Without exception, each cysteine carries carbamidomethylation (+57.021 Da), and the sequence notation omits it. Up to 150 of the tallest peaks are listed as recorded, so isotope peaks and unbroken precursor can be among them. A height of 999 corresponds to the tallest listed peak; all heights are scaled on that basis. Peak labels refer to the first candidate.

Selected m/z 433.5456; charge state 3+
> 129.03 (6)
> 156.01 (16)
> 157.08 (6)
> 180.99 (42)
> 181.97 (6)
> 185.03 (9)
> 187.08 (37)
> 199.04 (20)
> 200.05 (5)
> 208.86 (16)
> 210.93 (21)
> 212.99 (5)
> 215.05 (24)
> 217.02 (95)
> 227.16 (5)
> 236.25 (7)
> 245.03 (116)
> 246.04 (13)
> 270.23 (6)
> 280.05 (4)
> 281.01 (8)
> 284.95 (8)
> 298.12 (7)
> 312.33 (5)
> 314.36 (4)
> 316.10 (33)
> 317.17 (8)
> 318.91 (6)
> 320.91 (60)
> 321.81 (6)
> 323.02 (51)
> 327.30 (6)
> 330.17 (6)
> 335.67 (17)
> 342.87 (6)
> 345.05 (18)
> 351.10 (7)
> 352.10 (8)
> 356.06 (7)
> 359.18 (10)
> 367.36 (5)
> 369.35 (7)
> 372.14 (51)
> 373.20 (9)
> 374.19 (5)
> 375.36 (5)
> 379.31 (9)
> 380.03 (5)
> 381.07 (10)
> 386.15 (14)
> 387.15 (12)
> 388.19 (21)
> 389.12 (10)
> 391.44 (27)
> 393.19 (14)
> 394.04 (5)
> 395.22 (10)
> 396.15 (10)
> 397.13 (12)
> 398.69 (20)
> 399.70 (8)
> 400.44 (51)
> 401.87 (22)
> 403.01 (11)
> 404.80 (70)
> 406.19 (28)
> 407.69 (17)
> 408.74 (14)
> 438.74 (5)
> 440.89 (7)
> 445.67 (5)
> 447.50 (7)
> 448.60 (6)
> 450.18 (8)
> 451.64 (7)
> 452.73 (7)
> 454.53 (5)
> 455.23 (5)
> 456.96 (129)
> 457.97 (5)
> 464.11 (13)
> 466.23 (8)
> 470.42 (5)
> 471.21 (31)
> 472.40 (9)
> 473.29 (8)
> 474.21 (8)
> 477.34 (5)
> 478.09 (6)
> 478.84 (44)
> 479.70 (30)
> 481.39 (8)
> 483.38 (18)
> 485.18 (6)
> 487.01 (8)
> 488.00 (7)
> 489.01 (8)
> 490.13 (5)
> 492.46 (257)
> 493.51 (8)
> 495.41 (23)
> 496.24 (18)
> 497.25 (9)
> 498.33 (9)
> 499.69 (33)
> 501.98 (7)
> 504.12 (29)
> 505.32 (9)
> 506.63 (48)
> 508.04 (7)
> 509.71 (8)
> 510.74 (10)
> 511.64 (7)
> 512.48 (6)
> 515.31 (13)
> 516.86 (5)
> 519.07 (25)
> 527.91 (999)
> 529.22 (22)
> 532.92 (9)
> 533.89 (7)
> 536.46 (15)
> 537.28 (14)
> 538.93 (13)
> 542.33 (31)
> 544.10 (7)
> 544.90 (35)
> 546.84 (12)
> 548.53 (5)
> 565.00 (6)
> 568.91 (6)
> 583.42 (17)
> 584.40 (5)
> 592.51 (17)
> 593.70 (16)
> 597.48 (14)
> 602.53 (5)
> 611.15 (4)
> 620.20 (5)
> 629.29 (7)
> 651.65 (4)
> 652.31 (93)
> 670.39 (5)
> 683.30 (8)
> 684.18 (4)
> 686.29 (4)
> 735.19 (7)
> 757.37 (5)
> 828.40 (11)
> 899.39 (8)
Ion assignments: {"372.14": "y3", "471.21": "y4", "542.33": "y5", "400.44": "y7(2+)", "456.96": "y8(2+)", "492.46": "y9(2+)", "527.91": "y10(2+)", "245.03": "b2", "316.10": "b3", "652.31": "y6-H2O", "217.02": "a2", "373.20": "y3 M+1", "472.40": "y4 M+1"}
Rank 1: DEAALEKAVSEH (prob. 99%)
Mods: none | Molecular formula: C54H87N15O22 | Precursor error: -0.0 ppm | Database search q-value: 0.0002 | Protein match: Saccharopine dehydrogenase [NADP(+), L-glutamate-forming] (lys9, O59711) | Residues: 57-68 | Species: Schizosaccharomyces pombe | Observed mass: 1297.615 Da | Residues the ladder does not order: D1-E2, E6-K7, S10-H12

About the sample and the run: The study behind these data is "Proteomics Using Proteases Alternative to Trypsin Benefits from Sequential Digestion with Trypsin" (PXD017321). The sample was sourced from Schizosaccharomyces pombe OY26. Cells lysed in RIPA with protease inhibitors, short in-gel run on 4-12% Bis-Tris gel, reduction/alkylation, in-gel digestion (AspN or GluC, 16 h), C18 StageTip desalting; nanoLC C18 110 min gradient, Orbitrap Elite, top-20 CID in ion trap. Sample details: strain: oy26; material: whole cell lysate; extract: in-gel digest with AspN. The digest was prepared with Asp-N. Fragmentation by CID; spectra measured on LTQ Orbitrap Elite. Fragment m/z values are accurate only to about 0.5.